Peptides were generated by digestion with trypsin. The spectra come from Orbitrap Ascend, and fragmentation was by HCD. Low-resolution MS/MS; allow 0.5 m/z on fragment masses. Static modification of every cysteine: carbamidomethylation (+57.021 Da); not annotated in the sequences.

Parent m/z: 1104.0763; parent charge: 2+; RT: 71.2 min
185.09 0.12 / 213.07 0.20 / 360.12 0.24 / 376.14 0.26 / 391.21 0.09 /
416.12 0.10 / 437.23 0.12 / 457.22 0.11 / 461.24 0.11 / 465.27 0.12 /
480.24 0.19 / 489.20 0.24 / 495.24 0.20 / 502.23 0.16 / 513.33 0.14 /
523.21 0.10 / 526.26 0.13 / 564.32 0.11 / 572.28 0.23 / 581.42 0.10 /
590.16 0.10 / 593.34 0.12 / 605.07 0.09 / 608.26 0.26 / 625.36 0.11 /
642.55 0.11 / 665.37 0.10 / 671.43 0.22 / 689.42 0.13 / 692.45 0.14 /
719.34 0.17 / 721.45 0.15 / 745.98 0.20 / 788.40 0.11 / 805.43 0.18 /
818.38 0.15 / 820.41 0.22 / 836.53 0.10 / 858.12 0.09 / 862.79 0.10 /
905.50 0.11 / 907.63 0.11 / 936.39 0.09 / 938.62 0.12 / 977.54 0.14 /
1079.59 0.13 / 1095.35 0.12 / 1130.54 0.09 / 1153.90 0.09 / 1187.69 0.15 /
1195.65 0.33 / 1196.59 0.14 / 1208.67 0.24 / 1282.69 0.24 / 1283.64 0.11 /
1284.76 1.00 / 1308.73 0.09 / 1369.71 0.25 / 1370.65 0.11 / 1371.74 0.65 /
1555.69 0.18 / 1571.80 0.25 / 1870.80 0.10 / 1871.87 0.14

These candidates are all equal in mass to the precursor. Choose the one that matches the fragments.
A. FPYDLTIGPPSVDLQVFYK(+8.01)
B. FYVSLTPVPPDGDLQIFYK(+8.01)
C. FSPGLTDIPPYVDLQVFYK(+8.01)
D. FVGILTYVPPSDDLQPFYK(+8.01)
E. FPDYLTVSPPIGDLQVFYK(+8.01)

Answer: E

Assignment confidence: 0.99
Interpreted peaks: 465.27 is y3+, 564.32 is y4+, 692.45 is y5+, 805.43 is y6+, 977.54 is y8+, 1187.69 is y10+, 1284.76 is y11+, 1371.74 is y12+, 1571.80 is y14+, 360.12 is b3+, 523.21 is b4+, 836.53 is b7+, 788.40 is y6-NH3+, 719.34 is b6-H2O+, 818.38 is b7-H2O+, 905.50 is b8-H2O+, 1871.87 is b17-H2O+, 495.24 is a4+, 608.26 is a5+, 1095.35 is precursor-H2O++